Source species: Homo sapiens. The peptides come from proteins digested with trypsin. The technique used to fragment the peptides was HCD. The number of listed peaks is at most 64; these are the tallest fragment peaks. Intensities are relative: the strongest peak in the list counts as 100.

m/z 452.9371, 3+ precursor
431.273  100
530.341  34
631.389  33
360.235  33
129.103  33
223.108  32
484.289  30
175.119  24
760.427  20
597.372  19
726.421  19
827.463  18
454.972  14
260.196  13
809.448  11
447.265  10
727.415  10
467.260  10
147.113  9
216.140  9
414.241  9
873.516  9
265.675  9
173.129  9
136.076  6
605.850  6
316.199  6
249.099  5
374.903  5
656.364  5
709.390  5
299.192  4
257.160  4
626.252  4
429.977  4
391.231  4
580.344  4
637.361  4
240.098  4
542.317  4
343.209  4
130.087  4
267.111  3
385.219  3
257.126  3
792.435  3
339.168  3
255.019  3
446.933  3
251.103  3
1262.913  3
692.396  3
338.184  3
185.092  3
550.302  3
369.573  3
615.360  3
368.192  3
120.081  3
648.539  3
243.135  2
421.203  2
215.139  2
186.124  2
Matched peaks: 431.27 (y4), 530.34 (y5), 631.39 (y6), 360.24 (y3), 484.29 (b4), 175.12 (y1), 760.43 (y7), 597.37 (b5), 726.42 (b6), 827.46 (b7), 809.45 (b7-H2O), 447.27 (p-NH3+++), 467.26 (b4-NH3), 216.14 (y4++), 873.52 (y8), 265.68 (y5++), 605.85 (y11-H2O++), 316.20 (y6++), 709.39 (b6-NH3), 299.19 (b5++), 257.16 (b2), 580.34 (b5-NH3), 542.32 (y10-NH3++), 343.21 (y3-NH3), 385.22 (b3), 257.13 (internal QQ), 446.93 (p-H2O+++), 368.19 (b3-NH3), 120.08 (b2-H2O++), 243.14 (internal LE), 215.14 (internal LE-CO), 186.12 (internal GK)
Sequence: KQQVLETVAGKR
Chance of being right: 0.99
Molecular formula: C58H105N19O18
Calculated monoisotopic mass: 1355.7885 Da
Organism: Homo sapiens
Observed mass: 1355.789 Da